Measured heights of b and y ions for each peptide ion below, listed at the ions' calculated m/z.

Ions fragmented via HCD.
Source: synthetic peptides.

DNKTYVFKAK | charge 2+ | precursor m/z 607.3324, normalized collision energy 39
(147.11 1000) "y(1)" / (218.15 780) "y(2)" / (230.08 150) "b(2)" / (346.24 460) "y(3)" / (459.22 220) "b(4)" /
(492.80 120) "y(8) 2+" / (493.31 580) "y(4)" / (592.38 290) "y(5)" / (755.45 560) "y(6)" / (856.49 530) "y(7)" /
(984.59 80) "y(8)"

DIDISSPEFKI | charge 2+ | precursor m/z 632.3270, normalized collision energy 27
(132.10 17) "y(1)" / (229.12 533) "b(2)" / (260.20 167) "y(2)" / (344.15 1000) "b(3)" / (407.27 117) "y(3)" /
(457.23 117) "b(4)" / (544.26 67) "b(5)" / (633.36 350) "y(5)" / (720.39 250) "y(6)" / (807.42 917) "y(7)" /
(920.51 267) "y(8)" / (1035.54 967) "y(9)"

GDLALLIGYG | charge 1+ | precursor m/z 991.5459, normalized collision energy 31
(239.10 70) "y(2)" / (286.14 350) "b(3)" / (296.12 50) "y(3)" / (357.18 570) "b(4)" / (409.21 50) "y(4)" /
(470.26 1000) "b(5)" / (522.29 30) "y(5)" / (583.34 620) "b(6)" / (696.43 60) "b(7)" / (753.45 20) "b(8)"

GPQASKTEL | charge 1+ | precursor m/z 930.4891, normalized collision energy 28
(283.14 280) "b(3)" / (354.18 520) "b(4)" / (441.21 550) "b(5)" / (490.29 470) "y(4)" / (569.30 760) "b(6)" /
(577.32 600) "y(5)" / (648.36 390) "y(6)" / (670.35 890) "b(7)" / (799.39 1000) "b(8)"

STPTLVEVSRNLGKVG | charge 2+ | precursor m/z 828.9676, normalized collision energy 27
(189.09 40) "b(2)" / (286.14 60) "b(3)" / (303.20 50) "y(3)" / (360.22 80) "y(4)" / (387.19 40) "b(4)" /
(500.27 50) "b(5)" / (599.34 50) "b(6)" / (635.88 40) "y(12) 2+" / (734.93 1000) "y(14) 2+" / (741.92 100) "b(14) 2+" /
(791.45 600) "b(15) 2+" / (830.48 120) "y(8)" / (929.55 120) "y(9)" / (1058.60 280) "y(10)" / (1157.66 260) "y(11)" /
(1270.75 60) "y(12)" / (1297.71 120) "b(12)" / (1354.73 120) "b(13)" / (1371.80 50) "y(13)" / (1468.85 90) "y(14)"

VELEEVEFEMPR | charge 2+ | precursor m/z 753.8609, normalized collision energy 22
(175.12 40) "y(1)" / (229.12 850) "b(2)" / (272.17 570) "y(2)" / (342.20 320) "b(3)" / (403.21 480) "y(3)" /
(471.24 320) "b(4)" / (518.74 20) "y(8) 2+" / (532.25 280) "y(4)" / (583.26 30) "y(9) 2+" / (600.29 420) "b(5)" /
(639.81 580) "y(10) 2+" / (679.32 560) "y(5)" / (699.36 330) "b(6)" / (704.33 70) "y(11) 2+" / (808.37 1000) "y(6)" /
(828.40 190) "b(7)" / (907.43 620) "y(7)" / (975.47 100) "b(8)" / (1036.48 670) "y(8)" / (1104.51 220) "b(9)" /
(1165.52 540) "y(9)" / (1235.55 120) "b(10)" / (1278.60 540) "y(10)" / (1407.65 30) "y(11)"

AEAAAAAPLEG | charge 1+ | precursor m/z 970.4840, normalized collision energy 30
(201.09 80) "b(2)" / (205.08 100) "y(2)" / (272.12 290) "b(3)" / (318.17 40) "y(3)" / (343.16 270) "b(4)" /
(414.20 420) "b(5)" / (415.22 1000) "y(4)" / (485.24 940) "b(6)" / (486.26 330) "y(5)" / (556.27 340) "b(7)"

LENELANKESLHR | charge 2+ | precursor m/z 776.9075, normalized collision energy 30
(175.12 360) "y(1)" / (243.13 300) "b(2)" / (312.18 150) "y(2)" / (357.18 290) "b(3)" / (425.26 100) "y(3)" /
(486.22 370) "b(4)" / (512.29 330) "y(4)" / (534.30 170) "y(9) 2+" / (598.82 100) "y(10) 2+" / (599.30 150) "b(5)" /
(641.34 430) "y(5)" / (655.84 980) "y(11) 2+" / (670.34 30) "b(6)" / (720.37 340) "y(12) 2+" / (769.43 300) "y(6)" /
(883.47 640) "y(7)" / (954.51 1000) "y(8)" / (1041.52 110) "b(9)" / (1067.60 470) "y(9)" / (1128.55 30) "b(10)" /
(1196.64 140) "y(10)" / (1310.68 180) "y(11)" / (1378.70 130) "b(12)"

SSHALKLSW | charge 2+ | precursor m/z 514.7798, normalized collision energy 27
(175.07 31) "b(2)" / (205.10 231) "y(1)" / (292.13 277) "y(2)" / (312.13 169) "b(3)" / (369.22 15) "b(7) 2+" /
(383.17 154) "b(4)" / (405.21 31) "y(3)" / (412.73 123) "b(8) 2+" / (427.75 1000) "y(7) 2+" / (471.26 123) "y(8) 2+" /
(496.25 108) "b(5)" / (533.31 77) "y(4)" / (624.35 62) "b(6)" / (646.39 138) "y(5)" / (717.43 231) "y(6)" /
(737.43 123) "b(7)" / (824.46 108) "b(8)" / (854.49 31) "y(7)"

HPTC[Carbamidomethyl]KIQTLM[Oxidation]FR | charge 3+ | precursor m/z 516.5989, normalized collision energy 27
(235.12 259) "b(2)" / (369.19 74) "b(6) 2+" / (469.22 74) "y(3)" / (582.31 111) "y(4)" / (606.82 111) "y(9) 2+" /
(624.29 37) "b(5)" / (657.34 222) "y(10) 2+" / (683.35 185) "y(5)" / (705.87 1000) "y(11) 2+" / (811.41 222) "y(6)" /
(924.50 74) "y(7)"

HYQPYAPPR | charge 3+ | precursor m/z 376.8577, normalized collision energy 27
(175.12 270) "y(1)" / (185.12 160) "y(3) 2+" / (215.10 20) "b(3) 2+" / (220.63 20) "y(4) 2+" / (263.62 60) "b(4) 2+" /
(272.17 190) "y(2)" / (301.13 210) "b(2)" / (350.69 30) "y(6) 2+" / (369.22 920) "y(3)" / (429.19 980) "b(3)" /
(440.26 1000) "y(4)" / (526.24 130) "b(4)" / (603.32 130) "y(5)" / (689.30 120) "b(5)" / (700.38 10) "y(6)" /
(760.34 10) "b(6)"